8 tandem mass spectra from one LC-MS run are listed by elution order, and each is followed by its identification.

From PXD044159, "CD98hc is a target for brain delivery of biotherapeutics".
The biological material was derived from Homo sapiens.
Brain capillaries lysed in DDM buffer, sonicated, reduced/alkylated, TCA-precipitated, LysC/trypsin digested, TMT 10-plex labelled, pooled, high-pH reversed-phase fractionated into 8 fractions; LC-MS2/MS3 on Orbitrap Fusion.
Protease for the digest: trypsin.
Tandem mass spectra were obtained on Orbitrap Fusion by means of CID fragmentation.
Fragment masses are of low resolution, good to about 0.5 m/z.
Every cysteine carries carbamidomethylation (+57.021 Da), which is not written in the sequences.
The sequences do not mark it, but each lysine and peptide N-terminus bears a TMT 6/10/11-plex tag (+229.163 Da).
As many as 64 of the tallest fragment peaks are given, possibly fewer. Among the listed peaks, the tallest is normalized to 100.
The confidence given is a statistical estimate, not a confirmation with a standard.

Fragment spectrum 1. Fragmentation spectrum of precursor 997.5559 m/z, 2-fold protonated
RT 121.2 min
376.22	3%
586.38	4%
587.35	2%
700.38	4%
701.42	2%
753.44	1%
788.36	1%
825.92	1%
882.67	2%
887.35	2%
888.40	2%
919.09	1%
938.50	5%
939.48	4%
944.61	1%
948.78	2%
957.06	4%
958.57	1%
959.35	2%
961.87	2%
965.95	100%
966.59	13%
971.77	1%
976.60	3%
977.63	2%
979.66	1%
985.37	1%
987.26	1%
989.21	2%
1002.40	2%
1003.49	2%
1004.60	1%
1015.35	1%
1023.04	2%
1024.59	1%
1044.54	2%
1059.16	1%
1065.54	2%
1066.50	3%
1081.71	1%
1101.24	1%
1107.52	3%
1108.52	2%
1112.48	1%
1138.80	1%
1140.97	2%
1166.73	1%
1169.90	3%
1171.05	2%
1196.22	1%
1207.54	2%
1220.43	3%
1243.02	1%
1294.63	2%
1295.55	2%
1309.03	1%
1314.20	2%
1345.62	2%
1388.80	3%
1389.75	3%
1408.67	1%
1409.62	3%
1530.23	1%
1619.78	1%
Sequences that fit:
1. LGQM[+15.9949]IVDYENPLK [90%]
Peak identities:
376.22	3% [y1]
586.38	4% [y3]
587.35	2% [y3 13C]
700.38	4% [y4]
701.42	2% [y4 13C]
753.44	1% [unknown]
788.36	1% [unknown]
825.92	1% [unknown]
882.67	2% [unknown]
887.35	2% [b6]
888.40	2% [b6 13C]
919.09	1% [unknown]
938.50	5% [unknown]
939.48	4% [unknown]
944.61	1% [unknown]
948.78	2% [unknown]
957.06	4% [unknown]
958.57	1% [unknown]
959.35	2% [unknown]
961.87	2% [unknown]
965.95	100% [unknown]
966.59	13% [unknown]
971.77	1% [unknown]
976.60	3% [unknown]
977.63	2% [unknown]
979.66	1% [unknown]
985.37	1% [unknown]
987.26	1% [unknown]
989.21	2% [unknown]
1002.40	2% [b7]
1003.49	2% [unknown]
1004.60	1% [unknown]
1015.35	1% [unknown]
1023.04	2% [unknown]
1024.59	1% [unknown]
1044.54	2% [unknown]
1059.16	1% [unknown]
1065.54	2% [unknown]
1066.50	3% [unknown]
1081.71	1% [unknown]
1101.24	1% [unknown]
1107.52	3% [y7]
1108.52	2% [y7 13C]
1112.48	1% [unknown]
1138.80	1% [unknown]
1140.97	2% [unknown]
1166.73	1% [unknown]
1169.90	3% [unknown]
1171.05	2% [unknown]
1196.22	1% [unknown]
1207.54	2% [unknown]
1220.43	3% [unknown]
1243.02	1% [unknown]
1294.63	2% [b9]
1295.55	2% [b9 13C]
1309.03	1% [unknown]
1314.20	2% [unknown]
1345.62	2% [unknown]
1388.80	3% [unknown]
1389.75	3% [unknown]
1408.67	1% [b10]
1409.62	3% [unknown]
1530.23	1% [unknown]
1619.78	1% [unknown]

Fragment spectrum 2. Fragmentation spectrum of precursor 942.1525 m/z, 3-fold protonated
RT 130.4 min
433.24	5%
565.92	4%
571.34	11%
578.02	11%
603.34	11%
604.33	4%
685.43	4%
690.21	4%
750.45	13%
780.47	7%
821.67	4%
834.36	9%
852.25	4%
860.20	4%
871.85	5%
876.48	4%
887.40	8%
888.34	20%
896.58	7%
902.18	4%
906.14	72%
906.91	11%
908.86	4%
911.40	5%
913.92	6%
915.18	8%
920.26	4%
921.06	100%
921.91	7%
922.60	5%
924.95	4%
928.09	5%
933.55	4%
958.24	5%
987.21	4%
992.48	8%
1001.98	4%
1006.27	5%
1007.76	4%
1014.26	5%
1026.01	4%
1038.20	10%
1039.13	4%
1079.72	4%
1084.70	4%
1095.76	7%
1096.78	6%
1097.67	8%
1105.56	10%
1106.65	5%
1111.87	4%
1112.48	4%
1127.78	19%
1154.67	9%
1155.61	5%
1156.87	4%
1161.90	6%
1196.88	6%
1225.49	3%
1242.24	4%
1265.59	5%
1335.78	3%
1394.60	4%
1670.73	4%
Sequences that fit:
1. IIDGGSGYLCEM[+15.9949]EPVAHFGLGK [99%]
Peak identities:
433.24	5% [y2]
565.92	4% [unknown]
571.34	11% [b3]
578.02	11% [y9++]
603.34	11% [y4]
604.33	4% [y4 13C]
685.43	4% [b5]
690.21	4% [unknown]
750.45	13% [y5]
780.47	7% [y12++]
821.67	4% [unknown]
834.36	9% [unknown]
852.25	4% [unknown]
860.20	4% [unknown]
871.85	5% [unknown]
876.48	4% [unknown]
887.40	8% [y6]
888.34	20% [unknown]
896.58	7% [unknown]
902.18	4% [unknown]
906.14	72% [unknown]
906.91	11% [unknown]
908.86	4% [unknown]
911.40	5% [unknown]
913.92	6% [unknown]
915.18	8% [unknown]
920.26	4% [unknown]
921.06	100% [unknown]
921.91	7% [unknown]
922.60	5% [unknown]
924.95	4% [b15-H2O++]
928.09	5% [unknown]
933.55	4% [unknown]
958.24	5% [unknown]
987.21	4% [unknown]
992.48	8% [b8]
1001.98	4% [unknown]
1006.27	5% [unknown]
1007.76	4% [unknown]
1014.26	5% [unknown]
1026.01	4% [unknown]
1038.20	10% [b17++]
1039.13	4% [unknown]
1079.72	4% [unknown]
1084.70	4% [unknown]
1095.76	7% [unknown]
1096.78	6% [unknown]
1097.67	8% [unknown]
1105.56	10% [b9]
1106.65	5% [b9 13C]
1111.87	4% [unknown]
1112.48	4% [unknown]
1127.78	19% [y19++]
1154.67	9% [y9]
1155.61	5% [y9 13C]
1156.87	4% [unknown]
1161.90	6% [unknown]
1196.88	6% [unknown]
1225.49	3% [unknown]
1242.24	4% [unknown]
1265.59	5% [b10]
1335.78	3% [unknown]
1394.60	4% [b11]
1670.73	4% [b13]

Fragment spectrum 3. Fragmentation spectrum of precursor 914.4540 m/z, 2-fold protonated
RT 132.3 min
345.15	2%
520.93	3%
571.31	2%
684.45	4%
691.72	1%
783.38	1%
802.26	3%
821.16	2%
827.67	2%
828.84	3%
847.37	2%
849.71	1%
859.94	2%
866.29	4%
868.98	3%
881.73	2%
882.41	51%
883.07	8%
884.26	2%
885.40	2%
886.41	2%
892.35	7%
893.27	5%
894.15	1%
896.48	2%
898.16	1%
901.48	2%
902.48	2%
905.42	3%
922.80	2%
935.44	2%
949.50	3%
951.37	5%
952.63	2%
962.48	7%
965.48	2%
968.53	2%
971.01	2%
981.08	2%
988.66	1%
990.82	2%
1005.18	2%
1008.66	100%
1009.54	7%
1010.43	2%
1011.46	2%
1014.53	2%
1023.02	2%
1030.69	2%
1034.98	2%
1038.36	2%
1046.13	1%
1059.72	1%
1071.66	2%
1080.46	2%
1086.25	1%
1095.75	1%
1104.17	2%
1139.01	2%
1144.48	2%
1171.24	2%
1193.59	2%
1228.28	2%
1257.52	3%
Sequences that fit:
1. DLLLYDCM[+15.9949]PWTR [90%]
Peak identities:
345.15	2% [unknown]
520.93	3% [unknown]
571.31	2% [b3]
684.45	4% [b4]
691.72	1% [unknown]
783.38	1% [unknown]
802.26	3% [unknown]
821.16	2% [unknown]
827.67	2% [unknown]
828.84	3% [unknown]
847.37	2% [b5]
849.71	1% [unknown]
859.94	2% [unknown]
866.29	4% [y6]
868.98	3% [unknown]
881.73	2% [unknown]
882.41	51% [unknown]
883.07	8% [unknown]
884.26	2% [unknown]
885.40	2% [unknown]
886.41	2% [unknown]
892.35	7% [unknown]
893.27	5% [unknown]
894.15	1% [unknown]
896.48	2% [unknown]
898.16	1% [unknown]
901.48	2% [unknown]
902.48	2% [unknown]
905.42	3% [precursor-H2O++]
922.80	2% [unknown]
935.44	2% [unknown]
949.50	3% [unknown]
951.37	5% [unknown]
952.63	2% [unknown]
962.48	7% [b6]
965.48	2% [unknown]
968.53	2% [unknown]
971.01	2% [unknown]
981.08	2% [unknown]
988.66	1% [unknown]
990.82	2% [unknown]
1005.18	2% [unknown]
1008.66	100% [unknown]
1009.54	7% [unknown]
1010.43	2% [unknown]
1011.46	2% [unknown]
1014.53	2% [unknown]
1023.02	2% [unknown]
1030.69	2% [unknown]
1034.98	2% [unknown]
1038.36	2% [unknown]
1046.13	1% [unknown]
1059.72	1% [unknown]
1071.66	2% [unknown]
1080.46	2% [unknown]
1086.25	1% [unknown]
1095.75	1% [unknown]
1104.17	2% [unknown]
1139.01	2% [unknown]
1144.48	2% [unknown]
1171.24	2% [unknown]
1193.59	2% [unknown]
1228.28	2% [unknown]
1257.52	3% [y9]

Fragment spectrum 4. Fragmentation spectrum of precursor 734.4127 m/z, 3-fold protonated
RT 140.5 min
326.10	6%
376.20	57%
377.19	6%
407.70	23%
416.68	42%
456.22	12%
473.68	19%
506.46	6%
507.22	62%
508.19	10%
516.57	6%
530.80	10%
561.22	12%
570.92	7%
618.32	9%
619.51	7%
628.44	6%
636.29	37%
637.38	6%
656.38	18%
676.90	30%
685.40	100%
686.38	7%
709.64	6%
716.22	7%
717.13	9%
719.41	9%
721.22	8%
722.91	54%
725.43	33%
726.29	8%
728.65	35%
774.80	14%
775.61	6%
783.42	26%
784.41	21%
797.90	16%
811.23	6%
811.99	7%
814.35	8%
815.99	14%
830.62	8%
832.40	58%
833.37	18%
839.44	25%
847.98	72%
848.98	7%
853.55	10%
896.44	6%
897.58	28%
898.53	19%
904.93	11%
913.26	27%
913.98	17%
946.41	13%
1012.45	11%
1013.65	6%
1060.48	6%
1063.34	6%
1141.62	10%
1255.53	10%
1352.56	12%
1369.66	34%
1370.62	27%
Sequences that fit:
1. IITVQLDENNPVEMK [99%]
Peak identities:
326.10	6% [unknown]
376.20	57% [y1]
377.19	6% [y1 13C]
407.70	23% [unknown]
416.68	42% [y5++]
456.22	12% [b2]
473.68	19% [y6++]
506.46	6% [unknown]
507.22	62% [y2]
508.19	10% [y2 13C]
516.57	6% [unknown]
530.80	10% [y7++]
561.22	12% [unknown]
570.92	7% [unknown]
618.32	9% [y3-H2O]
619.51	7% [unknown]
628.44	6% [unknown]
636.29	37% [y3]
637.38	6% [y3 13C]
656.38	18% [b4]
676.90	30% [unknown]
685.40	100% [b10++]
686.38	7% [unknown]
709.64	6% [unknown]
716.22	7% [unknown]
717.13	9% [unknown]
719.41	9% [unknown]
721.22	8% [unknown]
722.91	54% [unknown]
725.43	33% [unknown]
726.29	8% [unknown]
728.65	35% [precursor-H2O+++]
774.80	14% [unknown]
775.61	6% [unknown]
783.42	26% [b12++]
784.41	21% [unknown]
797.90	16% [unknown]
811.23	6% [unknown]
811.99	7% [unknown]
814.35	8% [unknown]
815.99	14% [unknown]
830.62	8% [unknown]
832.40	58% [y5]
833.37	18% [y5 13C]
839.44	25% [unknown]
847.98	72% [b13++]
848.98	7% [unknown]
853.55	10% [unknown]
896.44	6% [unknown]
897.58	28% [b6]
898.53	19% [b6 13C]
904.93	11% [unknown]
913.26	27% [b14++]
913.98	17% [unknown]
946.41	13% [y6]
1012.45	11% [b7]
1013.65	6% [unknown]
1060.48	6% [y7]
1063.34	6% [unknown]
1141.62	10% [b8]
1255.53	10% [b9]
1352.56	12% [unknown]
1369.66	34% [b10]
1370.62	27% [b10 13C]

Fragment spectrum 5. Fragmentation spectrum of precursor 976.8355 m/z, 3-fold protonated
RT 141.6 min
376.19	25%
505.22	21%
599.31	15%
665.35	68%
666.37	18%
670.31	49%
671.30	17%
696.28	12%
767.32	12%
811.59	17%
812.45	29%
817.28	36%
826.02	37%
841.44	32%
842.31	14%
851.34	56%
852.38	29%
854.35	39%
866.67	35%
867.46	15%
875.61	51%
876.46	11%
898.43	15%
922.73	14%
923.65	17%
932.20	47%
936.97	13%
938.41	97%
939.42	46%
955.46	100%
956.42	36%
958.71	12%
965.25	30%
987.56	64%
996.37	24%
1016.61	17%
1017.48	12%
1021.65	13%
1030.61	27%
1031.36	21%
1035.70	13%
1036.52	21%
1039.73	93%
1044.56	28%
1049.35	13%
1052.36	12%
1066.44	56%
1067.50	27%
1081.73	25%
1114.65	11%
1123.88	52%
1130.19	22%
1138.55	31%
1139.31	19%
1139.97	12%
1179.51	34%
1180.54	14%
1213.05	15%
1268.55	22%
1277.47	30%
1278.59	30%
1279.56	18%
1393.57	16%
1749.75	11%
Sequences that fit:
1. QQLAGNGGPPEGSLDVLQSWCEK [99%]
Peak identities:
376.19	25% [y1]
505.22	21% [y2]
599.31	15% [b3]
665.35	68% [y3]
666.37	18% [y3 13C]
670.31	49% [b4]
671.30	17% [b4 13C]
696.28	12% [unknown]
767.32	12% [unknown]
811.59	17% [unknown]
812.45	29% [unknown]
817.28	36% [unknown]
826.02	37% [y12++ or b15++]
841.44	32% [b6]
842.31	14% [b6 13C]
851.34	56% [y4]
852.38	29% [y4 13C]
854.35	39% [unknown]
866.67	35% [b16-H2O++]
867.46	15% [unknown]
875.61	51% [b16++]
876.46	11% [unknown]
898.43	15% [b7]
922.73	14% [unknown]
923.65	17% [unknown]
932.20	47% [b17++]
936.97	13% [unknown]
938.41	97% [y5]
939.42	46% [y5 13C]
955.46	100% [b8]
956.42	36% [b8 13C]
958.71	12% [unknown]
965.25	30% [unknown]
987.56	64% [y15++]
996.37	24% [b18++]
1016.61	17% [unknown]
1017.48	12% [unknown]
1021.65	13% [unknown]
1030.61	27% [b19-H2O++]
1031.36	21% [unknown]
1035.70	13% [unknown]
1036.52	21% [unknown]
1039.73	93% [b19++]
1044.56	28% [y17++]
1049.35	13% [y6-NH3]
1052.36	12% [b9]
1066.44	56% [y6]
1067.50	27% [y6 13C]
1081.73	25% [unknown]
1114.65	11% [unknown]
1123.88	52% [unknown]
1130.19	22% [y19++]
1138.55	31% [unknown]
1139.31	19% [unknown]
1139.97	12% [unknown]
1179.51	34% [y7]
1180.54	14% [y7 13C]
1213.05	15% [b21++ or y21-H2O++]
1268.55	22% [unknown]
1277.47	30% [b22++]
1278.59	30% [y8 or b11]
1279.56	18% [unknown]
1393.57	16% [y9]
1749.75	11% [b16]

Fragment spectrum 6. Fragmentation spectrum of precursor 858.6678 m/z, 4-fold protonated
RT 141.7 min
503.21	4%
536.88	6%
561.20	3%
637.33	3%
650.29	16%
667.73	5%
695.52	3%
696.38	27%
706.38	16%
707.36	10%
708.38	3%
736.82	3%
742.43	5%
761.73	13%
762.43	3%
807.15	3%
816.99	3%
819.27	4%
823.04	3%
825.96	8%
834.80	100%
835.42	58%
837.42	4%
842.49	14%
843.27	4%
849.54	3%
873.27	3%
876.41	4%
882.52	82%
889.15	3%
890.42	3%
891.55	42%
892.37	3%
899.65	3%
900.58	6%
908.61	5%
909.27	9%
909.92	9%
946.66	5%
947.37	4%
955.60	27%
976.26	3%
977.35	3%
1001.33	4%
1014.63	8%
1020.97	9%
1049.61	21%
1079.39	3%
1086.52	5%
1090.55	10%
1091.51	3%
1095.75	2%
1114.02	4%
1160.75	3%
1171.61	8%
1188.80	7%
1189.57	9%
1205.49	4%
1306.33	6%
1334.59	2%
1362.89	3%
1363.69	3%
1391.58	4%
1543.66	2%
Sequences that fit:
1. AAMFPETLDEGMQIPSTQFDAAHPTNVQR [90%]
Peak identities:
503.21	4% [b3]
536.88	6% [unknown]
561.20	3% [unknown]
637.33	3% [unknown]
650.29	16% [b4]
667.73	5% [unknown]
695.52	3% [unknown]
696.38	27% [y6-H2O or b11++]
706.38	16% [unknown]
707.36	10% [unknown]
708.38	3% [unknown]
736.82	3% [unknown]
742.43	5% [unknown]
761.73	13% [unknown]
762.43	3% [unknown]
807.15	3% [unknown]
816.99	3% [unknown]
819.27	4% [unknown]
823.04	3% [unknown]
825.96	8% [y15-H2O++ or b13++]
834.80	100% [y15++]
835.42	58% [unknown]
837.42	4% [unknown]
842.49	14% [unknown]
843.27	4% [unknown]
849.54	3% [unknown]
873.27	3% [unknown]
876.41	4% [b6]
882.52	82% [b14++]
889.15	3% [unknown]
890.42	3% [unknown]
891.55	42% [y16++]
892.37	3% [unknown]
899.65	3% [unknown]
900.58	6% [unknown]
908.61	5% [unknown]
909.27	9% [unknown]
909.92	9% [unknown]
946.66	5% [unknown]
947.37	4% [unknown]
955.60	27% [y17++]
976.26	3% [unknown]
977.35	3% [unknown]
1001.33	4% [unknown]
1014.63	8% [unknown]
1020.97	9% [y18++ or y27+++]
1049.61	21% [y19++]
1079.39	3% [unknown]
1086.52	5% [unknown]
1090.55	10% [b8]
1091.51	3% [unknown]
1095.75	2% [unknown]
1114.02	4% [y20++]
1160.75	3% [unknown]
1171.61	8% [y21++]
1188.80	7% [unknown]
1189.57	9% [unknown]
1205.49	4% [b9]
1306.33	6% [unknown]
1334.59	2% [unknown]
1362.89	3% [unknown]
1363.69	3% [unknown]
1391.58	4% [unknown]
1543.66	2% [unknown]

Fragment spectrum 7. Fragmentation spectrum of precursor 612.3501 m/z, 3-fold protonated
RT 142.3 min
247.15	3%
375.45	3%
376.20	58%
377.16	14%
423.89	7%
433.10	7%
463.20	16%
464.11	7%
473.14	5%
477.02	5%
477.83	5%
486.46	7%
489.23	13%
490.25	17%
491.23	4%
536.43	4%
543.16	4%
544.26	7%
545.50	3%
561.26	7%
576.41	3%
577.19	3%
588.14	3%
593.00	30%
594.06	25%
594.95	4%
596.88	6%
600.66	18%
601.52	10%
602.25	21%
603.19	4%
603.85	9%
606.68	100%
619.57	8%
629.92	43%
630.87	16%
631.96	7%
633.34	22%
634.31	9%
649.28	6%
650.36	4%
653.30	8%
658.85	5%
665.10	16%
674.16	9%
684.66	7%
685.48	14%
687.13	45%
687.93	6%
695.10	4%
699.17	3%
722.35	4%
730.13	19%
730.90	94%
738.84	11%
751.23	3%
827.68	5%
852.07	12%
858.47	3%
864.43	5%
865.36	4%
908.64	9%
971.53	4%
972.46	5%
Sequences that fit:
1. ADLLDTINTCIK [99%]
Peak identities:
247.15	3% [unknown]
375.45	3% [unknown]
376.20	58% [y1]
377.16	14% [y1 13C]
423.89	7% [unknown]
433.10	7% [unknown]
463.20	16% [unknown]
464.11	7% [unknown]
473.14	5% [unknown]
477.02	5% [unknown]
477.83	5% [unknown]
486.46	7% [b7++]
489.23	13% [y2 or y6++]
490.25	17% [unknown]
491.23	4% [unknown]
536.43	4% [unknown]
543.16	4% [unknown]
544.26	7% [unknown]
545.50	3% [unknown]
561.26	7% [unknown]
576.41	3% [unknown]
577.19	3% [unknown]
588.14	3% [unknown]
593.00	30% [unknown]
594.06	25% [unknown]
594.95	4% [unknown]
596.88	6% [unknown]
600.66	18% [unknown]
601.52	10% [unknown]
602.25	21% [unknown]
603.19	4% [unknown]
603.85	9% [unknown]
606.68	100% [precursor-H2O+++]
619.57	8% [unknown]
629.92	43% [unknown]
630.87	16% [unknown]
631.96	7% [unknown]
633.34	22% [unknown]
634.31	9% [unknown]
649.28	6% [y3]
650.36	4% [unknown]
653.30	8% [unknown]
658.85	5% [unknown]
665.10	16% [b10-H2O++]
674.16	9% [b10++]
684.66	7% [unknown]
685.48	14% [unknown]
687.13	45% [unknown]
687.93	6% [unknown]
695.10	4% [unknown]
699.17	3% [unknown]
722.35	4% [unknown]
730.13	19% [unknown]
730.90	94% [unknown]
738.84	11% [unknown]
751.23	3% [unknown]
827.68	5% [unknown]
852.07	12% [unknown]
858.47	3% [b6]
864.43	5% [y5]
865.36	4% [unknown]
908.64	9% [unknown]
971.53	4% [b7]
972.46	5% [unknown]

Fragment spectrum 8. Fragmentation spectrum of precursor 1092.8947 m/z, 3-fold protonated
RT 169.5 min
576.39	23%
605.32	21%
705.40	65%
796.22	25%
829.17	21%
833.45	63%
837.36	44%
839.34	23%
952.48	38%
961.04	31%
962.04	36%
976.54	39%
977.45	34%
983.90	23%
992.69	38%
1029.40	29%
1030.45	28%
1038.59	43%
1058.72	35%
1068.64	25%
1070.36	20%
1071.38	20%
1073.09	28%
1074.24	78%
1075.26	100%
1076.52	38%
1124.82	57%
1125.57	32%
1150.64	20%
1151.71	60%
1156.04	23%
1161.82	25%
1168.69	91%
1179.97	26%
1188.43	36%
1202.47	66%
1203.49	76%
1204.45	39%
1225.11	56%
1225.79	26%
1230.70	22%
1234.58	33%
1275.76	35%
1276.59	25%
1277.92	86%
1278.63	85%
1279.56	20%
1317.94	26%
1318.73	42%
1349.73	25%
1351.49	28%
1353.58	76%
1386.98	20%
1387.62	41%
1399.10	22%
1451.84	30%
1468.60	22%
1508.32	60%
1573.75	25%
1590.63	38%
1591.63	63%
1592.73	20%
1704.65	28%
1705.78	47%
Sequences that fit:
1. SCFEYTANPAGYNPSISIVGTLEAEK [90%]
Peak identities:
576.39	23% [y3]
605.32	21% [unknown]
705.40	65% [y4]
796.22	25% [unknown]
829.17	21% [unknown]
833.45	63% [unknown]
837.36	44% [unknown]
839.34	23% [unknown]
952.48	38% [unknown]
961.04	31% [unknown]
962.04	36% [unknown]
976.54	39% [y7]
977.45	34% [unknown]
983.90	23% [unknown]
992.69	38% [unknown]
1029.40	29% [unknown]
1030.45	28% [unknown]
1038.59	43% [unknown]
1058.72	35% [unknown]
1068.64	25% [unknown]
1070.36	20% [b7-H2O]
1071.38	20% [b7-NH3]
1073.09	28% [unknown]
1074.24	78% [unknown]
1075.26	100% [unknown]
1076.52	38% [unknown]
1124.82	57% [unknown]
1125.57	32% [unknown]
1150.64	20% [unknown]
1151.71	60% [unknown]
1156.04	23% [unknown]
1161.82	25% [unknown]
1168.69	91% [unknown]
1179.97	26% [b20++]
1188.43	36% [unknown]
1202.47	66% [b8]
1203.49	76% [unknown]
1204.45	39% [unknown]
1225.11	56% [unknown]
1225.79	26% [unknown]
1230.70	22% [unknown]
1234.58	33% [unknown]
1275.76	35% [y10]
1276.59	25% [y10 13C]
1277.92	86% [unknown]
1278.63	85% [unknown]
1279.56	20% [unknown]
1317.94	26% [unknown]
1318.73	42% [unknown]
1349.73	25% [unknown]
1351.49	28% [b23++]
1353.58	76% [b10-NH3]
1386.98	20% [b24++]
1387.62	41% [unknown]
1399.10	22% [unknown]
1451.84	30% [unknown]
1468.60	22% [unknown]
1508.32	60% [unknown]
1573.75	25% [unknown]
1590.63	38% [b12]
1591.63	63% [unknown]
1592.73	20% [unknown]
1704.65	28% [b13]
1705.78	47% [unknown]